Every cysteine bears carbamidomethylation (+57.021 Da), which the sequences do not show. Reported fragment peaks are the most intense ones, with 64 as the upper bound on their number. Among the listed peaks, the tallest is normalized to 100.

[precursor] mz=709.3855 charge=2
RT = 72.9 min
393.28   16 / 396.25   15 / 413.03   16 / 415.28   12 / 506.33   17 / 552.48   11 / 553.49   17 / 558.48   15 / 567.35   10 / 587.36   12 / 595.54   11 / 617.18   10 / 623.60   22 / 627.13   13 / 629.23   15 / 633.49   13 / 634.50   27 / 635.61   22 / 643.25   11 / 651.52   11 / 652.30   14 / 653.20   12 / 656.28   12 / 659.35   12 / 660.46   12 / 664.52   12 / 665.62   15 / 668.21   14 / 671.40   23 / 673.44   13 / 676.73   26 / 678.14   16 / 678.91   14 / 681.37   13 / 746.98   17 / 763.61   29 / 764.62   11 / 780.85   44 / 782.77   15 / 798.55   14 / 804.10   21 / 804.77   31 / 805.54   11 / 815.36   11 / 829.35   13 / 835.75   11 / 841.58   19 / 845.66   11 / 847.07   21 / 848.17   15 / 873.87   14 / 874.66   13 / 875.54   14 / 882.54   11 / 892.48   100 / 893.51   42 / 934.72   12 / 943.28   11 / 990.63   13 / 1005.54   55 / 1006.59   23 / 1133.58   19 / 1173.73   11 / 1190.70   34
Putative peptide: LNGQIEEQLFVK (confidence 0.99)
Formula: C64H104N16O20; Calculated monoisotopic mass: 1416.7613 Da; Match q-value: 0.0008; Source protein: Lipoprotein (mhp424, Q600N1); Order not fixed by the main ion series: L1-N2, F10-K12
Fragment assignments: 892.48 is y7 | 1005.54 is y8 | 893.51 is y7 isotope | 1190.70 is y10 | 634.50 is y5 | 1006.59 is y8 isotope | 1133.58 is y9 | 506.33 is y4 | 393.28 is y3 | 396.25 is b4-NH3 | 567.35 is y9++

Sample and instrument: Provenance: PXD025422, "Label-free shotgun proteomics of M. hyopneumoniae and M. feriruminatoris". Species in the dataset: Mesomycoplasma hyopneumoniae 232 and Mycoplasma feriruminatoris. Recorded for this sample: strain: 232; material: cells; medium: Hayflick medium without glucose with 0.5% sodium pyruvate; time: 48 h growth. Proteins were proteolysed with trypsin. MS instrument: LTQ Orbitrap Velos | fragmentation: CID. Fragment tolerance: 0.5 m/z.